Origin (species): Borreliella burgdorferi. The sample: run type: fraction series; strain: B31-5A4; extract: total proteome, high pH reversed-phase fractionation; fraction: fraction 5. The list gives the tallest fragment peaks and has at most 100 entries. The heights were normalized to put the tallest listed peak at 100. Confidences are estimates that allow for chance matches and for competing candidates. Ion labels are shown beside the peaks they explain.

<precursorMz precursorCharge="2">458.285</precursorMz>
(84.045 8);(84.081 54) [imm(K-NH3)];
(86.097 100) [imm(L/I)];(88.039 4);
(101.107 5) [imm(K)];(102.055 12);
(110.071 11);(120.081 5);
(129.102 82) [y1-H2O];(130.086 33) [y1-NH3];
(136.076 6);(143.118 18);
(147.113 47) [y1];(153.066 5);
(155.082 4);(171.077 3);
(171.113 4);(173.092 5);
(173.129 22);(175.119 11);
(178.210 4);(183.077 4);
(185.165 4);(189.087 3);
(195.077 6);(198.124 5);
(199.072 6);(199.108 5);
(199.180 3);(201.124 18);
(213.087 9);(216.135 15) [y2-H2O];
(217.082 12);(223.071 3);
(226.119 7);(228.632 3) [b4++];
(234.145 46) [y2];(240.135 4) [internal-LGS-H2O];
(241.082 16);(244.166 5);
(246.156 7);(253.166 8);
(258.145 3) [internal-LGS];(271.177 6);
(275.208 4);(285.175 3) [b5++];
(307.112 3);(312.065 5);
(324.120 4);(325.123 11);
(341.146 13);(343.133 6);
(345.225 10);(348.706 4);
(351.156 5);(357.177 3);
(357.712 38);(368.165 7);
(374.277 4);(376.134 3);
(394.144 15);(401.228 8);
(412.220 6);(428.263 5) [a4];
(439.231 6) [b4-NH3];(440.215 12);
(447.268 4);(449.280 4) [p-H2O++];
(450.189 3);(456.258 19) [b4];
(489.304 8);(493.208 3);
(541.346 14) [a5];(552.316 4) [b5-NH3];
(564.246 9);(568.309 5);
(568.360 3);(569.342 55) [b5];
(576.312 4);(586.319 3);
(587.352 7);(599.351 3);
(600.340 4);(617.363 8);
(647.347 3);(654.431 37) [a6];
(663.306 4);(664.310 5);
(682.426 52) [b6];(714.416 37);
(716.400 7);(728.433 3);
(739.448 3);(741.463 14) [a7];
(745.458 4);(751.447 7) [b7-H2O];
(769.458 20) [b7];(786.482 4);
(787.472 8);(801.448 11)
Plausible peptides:
1) (+42.01)-RLGSLISK [almost certain, 99%]
Monoisotopic mass: 914.5549 Da; Order taken from the database: R1-S4